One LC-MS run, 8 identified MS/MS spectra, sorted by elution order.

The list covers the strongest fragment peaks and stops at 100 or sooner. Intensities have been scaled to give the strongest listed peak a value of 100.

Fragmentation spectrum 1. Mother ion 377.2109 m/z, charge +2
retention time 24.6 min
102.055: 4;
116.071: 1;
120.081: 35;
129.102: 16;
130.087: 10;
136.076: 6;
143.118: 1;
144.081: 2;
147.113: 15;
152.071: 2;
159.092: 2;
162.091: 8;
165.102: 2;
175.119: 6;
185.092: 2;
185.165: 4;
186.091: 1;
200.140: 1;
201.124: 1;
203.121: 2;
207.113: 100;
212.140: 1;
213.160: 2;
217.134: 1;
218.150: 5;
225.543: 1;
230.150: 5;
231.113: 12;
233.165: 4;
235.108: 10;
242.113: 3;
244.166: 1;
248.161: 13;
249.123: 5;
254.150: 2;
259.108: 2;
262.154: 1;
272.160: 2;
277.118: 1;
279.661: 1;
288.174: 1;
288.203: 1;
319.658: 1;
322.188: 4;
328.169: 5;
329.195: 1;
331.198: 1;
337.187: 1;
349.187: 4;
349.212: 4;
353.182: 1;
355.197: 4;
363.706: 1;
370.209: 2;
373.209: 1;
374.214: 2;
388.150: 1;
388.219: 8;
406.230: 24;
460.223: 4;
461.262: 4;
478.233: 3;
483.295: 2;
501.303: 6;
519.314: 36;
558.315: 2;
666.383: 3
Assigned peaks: 147.113 is y1 +K, 248.161 is y2 +T, 349.212 is y3 +T, 406.230 is y4 +G, 519.314 is y5 +I, 666.383 is y6 +F, 235.108 is b2 +SF, 129.102 is y1-H2O, 130.087 is y1-NH3, 230.150 is y2-H2O, 331.198 is y3-H2O, 388.219 is y4-H2O, 501.303 is y5-H2O, 207.113 is a2, 254.150 is int. IGT-H2O, 272.160 is int. IGT, 373.209 is int. IGTT, 120.081 is imm(F)
Possible identities:
  SFIGTTK 0.99

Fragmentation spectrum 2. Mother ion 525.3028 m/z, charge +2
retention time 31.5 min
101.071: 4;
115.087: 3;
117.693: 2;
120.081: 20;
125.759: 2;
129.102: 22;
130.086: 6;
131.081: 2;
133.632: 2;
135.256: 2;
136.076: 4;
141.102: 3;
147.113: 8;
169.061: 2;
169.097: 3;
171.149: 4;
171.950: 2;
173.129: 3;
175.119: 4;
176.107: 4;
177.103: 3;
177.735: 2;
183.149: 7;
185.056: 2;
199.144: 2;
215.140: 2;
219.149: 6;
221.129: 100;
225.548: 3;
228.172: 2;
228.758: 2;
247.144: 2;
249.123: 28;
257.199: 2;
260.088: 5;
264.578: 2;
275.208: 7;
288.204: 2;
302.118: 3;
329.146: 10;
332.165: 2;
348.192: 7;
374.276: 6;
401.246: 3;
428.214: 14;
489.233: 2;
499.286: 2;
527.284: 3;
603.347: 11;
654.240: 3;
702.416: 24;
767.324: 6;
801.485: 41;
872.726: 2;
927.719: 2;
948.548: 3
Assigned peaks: 147.113 is y1 +K, 275.208 is y2 +K, 374.276 is y3 +V, 603.347 is y5 +ND, 702.416 is y6 +V, 801.485 is y7 +V, 401.246 is y7 2+, 948.548 is y8 +F, 249.123 is b2 +TF, 348.192 is b3 +V, 129.102 is y1-H2O, 130.086 is y1-NH3, 257.199 is y2-H2O, 221.129 is a2, 171.149 is int. VV-CO, 199.144 is int. VV, 219.149 is int. FV-CO, 228.172 is int. VK, 247.144 is int. FV, 329.146 is int. VND, 428.214 is int. VVND, 120.081 is imm(F)
Possible identities:
  TFVVNDVKK 0.99

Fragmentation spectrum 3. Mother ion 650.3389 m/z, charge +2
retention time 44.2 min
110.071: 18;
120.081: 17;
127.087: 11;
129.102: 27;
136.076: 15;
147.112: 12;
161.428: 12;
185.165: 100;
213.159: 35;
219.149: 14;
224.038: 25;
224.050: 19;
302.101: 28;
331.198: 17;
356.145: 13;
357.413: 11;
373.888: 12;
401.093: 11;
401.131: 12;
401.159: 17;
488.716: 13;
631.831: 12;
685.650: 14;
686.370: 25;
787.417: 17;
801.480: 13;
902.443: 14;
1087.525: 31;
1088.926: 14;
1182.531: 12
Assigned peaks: 147.112 is y1 +K, 686.370 is y6, 787.417 is y7 +T, 902.443 is y8 +D, 1087.525 is y10 +AN, 213.159 is b2 +VI, 129.102 is y1-H2O, 185.165 is a2, 356.145 is int. PEE
Possible identities:
  VIANDTPEELAK 0.90

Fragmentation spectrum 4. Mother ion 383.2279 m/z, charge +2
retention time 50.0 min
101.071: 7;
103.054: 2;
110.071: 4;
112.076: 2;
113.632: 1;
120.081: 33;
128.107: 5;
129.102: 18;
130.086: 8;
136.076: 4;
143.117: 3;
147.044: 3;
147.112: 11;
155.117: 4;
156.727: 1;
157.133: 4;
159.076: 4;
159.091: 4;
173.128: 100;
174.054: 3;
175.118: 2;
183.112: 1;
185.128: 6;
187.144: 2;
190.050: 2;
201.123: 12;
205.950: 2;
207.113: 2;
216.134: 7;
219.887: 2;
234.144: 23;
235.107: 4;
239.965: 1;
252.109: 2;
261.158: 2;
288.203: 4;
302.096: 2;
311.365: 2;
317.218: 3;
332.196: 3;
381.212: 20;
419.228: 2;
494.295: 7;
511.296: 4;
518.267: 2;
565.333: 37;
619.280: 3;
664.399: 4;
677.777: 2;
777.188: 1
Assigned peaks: 147.112 is y1 +K, 234.144 is y2 +S, 381.212 is y3 +F, 494.295 is y4 +L, 565.333 is y5 +A, 664.399 is y6 +V, 201.123 is b2 +TV, 129.102 is y1-H2O, 130.086 is y1-NH3, 216.134 is y2-H2O, 183.112 is b2-H2O, 173.128 is a2, 157.133 is int. AL-CO, 185.128 is int. AL, 207.113 is int. FS-CO, 235.107 is int. FS, 261.158 is int. LF, 332.196 is int. ALF, 419.228 is int. ALFS, 120.081 is imm(F)
Possible identities:
  TVALFSK 0.99

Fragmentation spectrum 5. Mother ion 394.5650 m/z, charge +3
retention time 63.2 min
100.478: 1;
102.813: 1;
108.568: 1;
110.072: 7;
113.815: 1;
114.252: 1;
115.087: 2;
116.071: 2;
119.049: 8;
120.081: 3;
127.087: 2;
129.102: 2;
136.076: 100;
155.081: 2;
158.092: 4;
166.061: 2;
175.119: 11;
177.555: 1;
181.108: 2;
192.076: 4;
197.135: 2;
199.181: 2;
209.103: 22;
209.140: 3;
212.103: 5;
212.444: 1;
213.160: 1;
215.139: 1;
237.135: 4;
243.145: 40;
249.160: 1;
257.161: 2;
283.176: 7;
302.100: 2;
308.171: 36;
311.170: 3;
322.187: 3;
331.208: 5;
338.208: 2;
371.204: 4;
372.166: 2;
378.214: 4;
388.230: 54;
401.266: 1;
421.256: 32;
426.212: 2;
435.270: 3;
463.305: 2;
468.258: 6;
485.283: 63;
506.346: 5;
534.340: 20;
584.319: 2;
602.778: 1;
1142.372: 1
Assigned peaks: 175.119 is y1 +R, 331.208 is y3 +GV, 388.230 is y4 +G, 485.283 is y5 +P, 243.145 is y5 2+, 209.103 is b2 +AH, 308.171 is b3 +V, 421.256 is b4 +L, 534.340 is b5 +L, 158.092 is y1-NH3, 257.161 is y2-NH3, 371.204 is y4-NH3, 468.258 is y5-NH3, 181.108 is a2, 506.346 is a5, 127.087 is int. PG-CO, 155.081 is int. PG, 209.140 is int. HV-CO, 212.103 is int. PGG, 213.160 is int. VL, 237.135 is int. HV, 311.170 is int. PGGV, 463.305 is int. HVLL, 110.072 is imm(H), 136.076 is imm(Y)
Possible identities:
  AHVLLYPGGVR 0.99

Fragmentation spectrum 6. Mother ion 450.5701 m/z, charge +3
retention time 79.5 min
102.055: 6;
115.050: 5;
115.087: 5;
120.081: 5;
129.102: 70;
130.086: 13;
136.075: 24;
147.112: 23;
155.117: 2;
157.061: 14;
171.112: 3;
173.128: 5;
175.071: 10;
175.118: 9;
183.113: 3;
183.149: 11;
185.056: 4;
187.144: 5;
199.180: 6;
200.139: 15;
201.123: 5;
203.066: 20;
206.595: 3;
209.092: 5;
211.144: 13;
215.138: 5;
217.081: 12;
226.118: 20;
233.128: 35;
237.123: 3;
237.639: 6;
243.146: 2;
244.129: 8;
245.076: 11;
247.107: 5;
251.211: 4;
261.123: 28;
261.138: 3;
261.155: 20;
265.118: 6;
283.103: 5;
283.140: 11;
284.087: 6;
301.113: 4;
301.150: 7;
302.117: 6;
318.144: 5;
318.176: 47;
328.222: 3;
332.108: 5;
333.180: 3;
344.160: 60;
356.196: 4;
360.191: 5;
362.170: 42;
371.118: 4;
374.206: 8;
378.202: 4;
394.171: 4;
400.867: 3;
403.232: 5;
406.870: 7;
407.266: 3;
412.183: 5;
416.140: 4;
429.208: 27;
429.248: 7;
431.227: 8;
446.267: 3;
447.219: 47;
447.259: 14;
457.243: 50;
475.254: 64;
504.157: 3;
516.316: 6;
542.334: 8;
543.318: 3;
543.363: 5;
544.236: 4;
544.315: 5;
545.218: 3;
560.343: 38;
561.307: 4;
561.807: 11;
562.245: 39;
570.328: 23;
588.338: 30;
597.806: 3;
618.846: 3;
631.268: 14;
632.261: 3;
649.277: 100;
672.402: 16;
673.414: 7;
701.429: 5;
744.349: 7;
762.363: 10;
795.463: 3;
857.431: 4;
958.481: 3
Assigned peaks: 147.112 is y1 +K, 261.155 is y2 +N, 318.176 is y3 +G, 447.219 is y4 +E, 562.245 is y5 +D, 649.277 is y6 +S, 762.363 is y7 +L, 211.144 is b2 +LP, 374.206 is b3 +Y, 475.254 is b4 +T, 588.338 is b5 +L, 129.102 is y1-H2O, 130.086 is y1-NH3, 243.146 is y2-H2O, 244.129 is y2-NH3, 301.150 is y3-NH3, 429.208 is y4-H2O, 544.236 is y5-H2O, 545.218 is y5-NH3, 631.268 is y6-H2O, 744.349 is y7-H2O, 857.431 is y8-H2O, 958.481 is y9-H2O, 356.196 is b3-H2O, 457.243 is b4-H2O, 570.328 is b5-H2O, 183.149 is a2, 447.259 is a4, 560.343 is a5, 173.128 is int. LS-CO, 175.071 is int. SD-CO, 183.113 is int. LS-H2O, 185.056 is int. SD-H2O, 187.144 is int. TL-CO, 201.123 is int. LS, 203.066 is int. SD, 215.138 is int. TL, 217.081 is int. DE-CO, 233.128 is int. PY-CO, 237.123 is int. YT-CO, 245.076 is int. DE, 247.107 is int. YT-H2O, 261.123 is int. PY, 265.118 is int. YT, 283.103 is int. EGN-H2O, 301.113 is int. EGN, 328.222 is int. TLL, 332.108 is int. SDE, 344.160 is int. PYT-H2O, 360.191 is int. YTL-H2O, 362.170 is int. PYT, 378.202 is int. YTL, 416.140 is int. DEGN, 102.055 is imm(E), 136.075 is imm(Y)
Possible identities:
  LPYTLLSDEGNK 0.99

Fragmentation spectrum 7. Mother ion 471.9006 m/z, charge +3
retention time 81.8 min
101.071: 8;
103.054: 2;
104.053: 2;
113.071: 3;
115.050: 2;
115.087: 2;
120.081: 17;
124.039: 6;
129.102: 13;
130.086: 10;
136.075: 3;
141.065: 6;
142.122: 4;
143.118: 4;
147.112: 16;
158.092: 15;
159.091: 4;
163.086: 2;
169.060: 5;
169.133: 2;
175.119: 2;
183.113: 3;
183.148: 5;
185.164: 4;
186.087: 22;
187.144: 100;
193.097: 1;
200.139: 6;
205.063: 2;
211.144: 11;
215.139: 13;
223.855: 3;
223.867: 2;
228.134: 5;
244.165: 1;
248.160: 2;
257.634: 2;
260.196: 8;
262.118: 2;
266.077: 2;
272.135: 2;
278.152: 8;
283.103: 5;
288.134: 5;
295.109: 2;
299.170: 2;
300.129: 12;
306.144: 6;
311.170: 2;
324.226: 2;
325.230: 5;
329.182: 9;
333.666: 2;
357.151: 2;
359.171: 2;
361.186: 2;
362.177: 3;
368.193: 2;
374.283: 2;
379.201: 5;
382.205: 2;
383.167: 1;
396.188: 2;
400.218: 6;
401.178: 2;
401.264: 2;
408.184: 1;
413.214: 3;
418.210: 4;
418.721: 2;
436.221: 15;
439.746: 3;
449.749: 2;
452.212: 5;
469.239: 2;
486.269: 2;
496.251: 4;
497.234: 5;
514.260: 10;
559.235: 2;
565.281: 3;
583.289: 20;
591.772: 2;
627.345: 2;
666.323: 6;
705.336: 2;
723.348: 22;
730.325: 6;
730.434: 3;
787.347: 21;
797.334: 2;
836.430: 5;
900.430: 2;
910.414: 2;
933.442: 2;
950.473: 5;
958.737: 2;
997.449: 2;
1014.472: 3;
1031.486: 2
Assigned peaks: 147.112 is y1 +K, 278.152 is y2 +M, 379.201 is y3 +T, 436.221 is y4 +G, 583.289 is y5 +F, 730.325 is y6 +M[Oxidation], 787.347 is y7 +G, 900.430 is y8 +I, 1014.472 is y9 +N, 215.139 is b2 +TI, 329.182 is b3 +N, 400.218 is b4 +A, 514.260 is b5 +N, 627.345 is b6 +I, 129.102 is y1-H2O, 130.086 is y1-NH3, 361.186 is y3-H2O, 362.177 is y3-NH3, 418.210 is y4-H2O, 565.281 is y5-H2O, 666.323 is y6-CH4SO, 357.151 is y6-NH3 2+, 723.348 is y7-CH4SO, 836.430 is y8-CH4SO, 950.473 is y9-CH4SO, 997.449 is y9-NH3, 591.772 is y11-NH3 2+, 311.170 is b3-H2O, 382.205 is b4-H2O, 496.251 is b5-H2O, 497.234 is b5-NH3, 187.144 is a2, 486.269 is a5, 158.092 is int. NA-CO, 186.087 is int. NA, 200.139 is int. IN-CO, 205.063 is int. GM[Oxidation], 228.134 is int. IN, 288.134 is int. FGT-H2O, 295.109 is int. M[Oxidation]F, 299.170 is int. INA, 300.129 is int. NAN, 306.144 is int. FGT, 413.214 is int. INAN, 104.053 is imm(M), 120.081 is imm(F)
Possible identities:
  TINANIGM[Oxidation]FGTMK 0.99

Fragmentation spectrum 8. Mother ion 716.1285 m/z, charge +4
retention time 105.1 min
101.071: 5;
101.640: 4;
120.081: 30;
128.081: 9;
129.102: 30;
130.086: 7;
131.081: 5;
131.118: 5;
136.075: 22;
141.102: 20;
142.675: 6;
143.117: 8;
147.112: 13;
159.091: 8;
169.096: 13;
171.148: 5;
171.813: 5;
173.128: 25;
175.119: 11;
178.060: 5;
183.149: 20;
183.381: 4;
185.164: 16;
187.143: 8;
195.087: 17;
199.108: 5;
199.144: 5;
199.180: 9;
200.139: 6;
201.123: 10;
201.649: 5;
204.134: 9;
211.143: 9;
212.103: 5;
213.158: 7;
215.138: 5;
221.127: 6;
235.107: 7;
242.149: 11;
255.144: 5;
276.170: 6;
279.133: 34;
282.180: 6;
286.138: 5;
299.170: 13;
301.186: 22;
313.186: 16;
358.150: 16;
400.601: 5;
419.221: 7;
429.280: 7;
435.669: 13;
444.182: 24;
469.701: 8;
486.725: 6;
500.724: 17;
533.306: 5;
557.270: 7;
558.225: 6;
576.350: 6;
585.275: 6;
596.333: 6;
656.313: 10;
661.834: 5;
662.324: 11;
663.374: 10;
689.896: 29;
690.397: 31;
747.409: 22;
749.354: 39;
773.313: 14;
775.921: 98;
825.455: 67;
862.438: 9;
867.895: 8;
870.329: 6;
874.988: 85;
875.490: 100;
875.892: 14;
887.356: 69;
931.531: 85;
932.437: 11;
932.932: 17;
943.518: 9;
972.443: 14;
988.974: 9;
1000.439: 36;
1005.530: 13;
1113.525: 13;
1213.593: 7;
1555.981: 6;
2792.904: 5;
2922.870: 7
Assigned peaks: 175.119 is y1 +R, 689.896 is y12 2+, 747.409 is y13 2+ +D, 775.921 is y14 2+ +G, 825.455 is y15 2+ +V, 874.988 is y16 2+ +V, 931.531 is y17 2+ +I, 444.182 is b4, 558.225 is b5 +N, 773.313 is b7 +TN, 887.356 is b8 +N, 1000.439 is b9 +I, 500.724 is b9 2+, 1113.525 is b10 +I, 557.270 is b10 2+, 255.144 is y2-NH3, 596.333 is y10-NH3 2+, 870.329 is b8-NH3, 435.669 is b8-NH3 2+, 972.443 is a9, 171.148 is int. VV-CO, 185.164 is int. IV-CO, 187.143 is int. TI-CO, 199.108 is int. PT, 199.144 is int. VV, 213.158 is int. IV, 215.138 is int. TI, 242.149 is int. IQ, 286.138 is int. DVA, 101.071 is imm(Q), 690.397 is y12 2+ iso1, 875.490 is y16 2+ iso1
Possible identities:
  DDRGNTNNIIVVGDVANVRPTIQQPR 0.90

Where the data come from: The study asks how loss of mitochondrial tRNA and ribosomal protein genes has reshaped the mitochondrial translation machinery, by comparing proteomes of purified mitochondria, purified chloroplasts and total leaf tissue across flowering plants with different mitochondrial gene content. Two biological replicates were taken per species and sample type. This subset holds the Arabidopsis thaliana purified chloroplast replicates. Experimental condition: organism: Arabidopsis thaliana; strain: Col-0; material: purified chloroplasts from rosette leaves; time: about 9 weeks after sowing; medium: potting mix, short day (10 h light); extract: PreOmics iST lysis, S-trap tryptic digest. Digestion was done with trypsin. Run on Q Exactive HF, fragmented with HCD.